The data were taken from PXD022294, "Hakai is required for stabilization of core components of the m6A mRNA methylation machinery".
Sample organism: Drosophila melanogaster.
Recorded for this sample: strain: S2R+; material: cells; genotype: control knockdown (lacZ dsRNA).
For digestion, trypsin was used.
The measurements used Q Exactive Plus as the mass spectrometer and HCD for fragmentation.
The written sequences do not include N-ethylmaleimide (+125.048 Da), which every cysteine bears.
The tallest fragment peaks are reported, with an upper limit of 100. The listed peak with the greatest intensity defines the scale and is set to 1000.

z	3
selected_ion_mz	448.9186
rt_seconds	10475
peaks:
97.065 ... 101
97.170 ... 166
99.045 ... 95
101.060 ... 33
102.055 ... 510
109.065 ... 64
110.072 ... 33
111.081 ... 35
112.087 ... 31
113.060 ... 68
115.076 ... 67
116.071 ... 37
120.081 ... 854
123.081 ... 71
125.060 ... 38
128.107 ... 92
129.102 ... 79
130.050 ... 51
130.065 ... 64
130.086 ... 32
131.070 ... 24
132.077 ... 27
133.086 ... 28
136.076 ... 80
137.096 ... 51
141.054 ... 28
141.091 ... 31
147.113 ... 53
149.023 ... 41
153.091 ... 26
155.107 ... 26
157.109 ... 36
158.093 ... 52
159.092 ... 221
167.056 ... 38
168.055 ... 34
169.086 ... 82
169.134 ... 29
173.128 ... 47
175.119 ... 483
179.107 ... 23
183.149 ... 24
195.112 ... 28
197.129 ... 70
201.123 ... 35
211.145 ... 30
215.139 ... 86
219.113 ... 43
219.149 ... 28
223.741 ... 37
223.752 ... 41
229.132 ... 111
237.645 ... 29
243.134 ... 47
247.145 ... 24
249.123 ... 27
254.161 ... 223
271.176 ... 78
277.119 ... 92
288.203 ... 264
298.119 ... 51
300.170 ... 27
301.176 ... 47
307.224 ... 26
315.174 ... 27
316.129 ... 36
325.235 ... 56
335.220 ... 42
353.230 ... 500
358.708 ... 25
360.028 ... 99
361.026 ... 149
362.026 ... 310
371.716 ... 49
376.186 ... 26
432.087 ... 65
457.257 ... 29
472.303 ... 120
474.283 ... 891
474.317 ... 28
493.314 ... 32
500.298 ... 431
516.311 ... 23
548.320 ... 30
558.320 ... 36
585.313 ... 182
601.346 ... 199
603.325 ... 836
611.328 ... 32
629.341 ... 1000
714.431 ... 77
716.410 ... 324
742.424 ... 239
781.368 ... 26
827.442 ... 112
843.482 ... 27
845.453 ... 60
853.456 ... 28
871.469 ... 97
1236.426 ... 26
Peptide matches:
#1 RPVFELEWLR, probability 99%
Theoretical neutral mass: 1343.7350 Da
Explained intensity: 75%
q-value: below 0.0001
Annotated peaks: 175.119 [y1] | 288.203 [y2] | 474.283 [y3] | 237.645 [y3++] | 603.325 [y4] | 716.410 [y5] | 358.708 [y5++] | 845.453 [y6] | 254.161 [b2] | 353.230 [b3] | 500.298 [b4] | 629.341 [b5] | 315.174 [b5++] | 742.424 [b6] | 371.716 [b6++] | 871.469 [b7] | 157.109 [y1-H2O] | 158.093 [y1-NH3] | 271.176 [y2-NH3] | 457.257 [y3-NH3] | 229.132 [y3-NH3++] | 585.313 [y4-H2O] | 827.442 [y6-H2O] | 335.220 [b3-H2O] | 611.328 [b5-H2O] | 853.456 [b7-H2O] | 325.235 [a3] | 472.303 [a4] | 601.346 [a5] | 714.431 [a6] | 169.134 [PV-CO internal] | 197.129 [PV internal] | 215.139 [EL-CO internal] | 219.149 [VF-CO internal] | 243.134 [EL internal] | 247.145 [VF internal] | 249.123 [FE-CO internal] | 277.119 [FE internal] | 298.119 [EW-H2O internal] | 300.170 [WL internal] | 316.129 [EW internal] | 376.186 [VFE internal] | 102.055 [imm(E)] | 112.087 [imm(R-NH3)] | 120.081 [imm(F)] | 159.092 [imm(W)]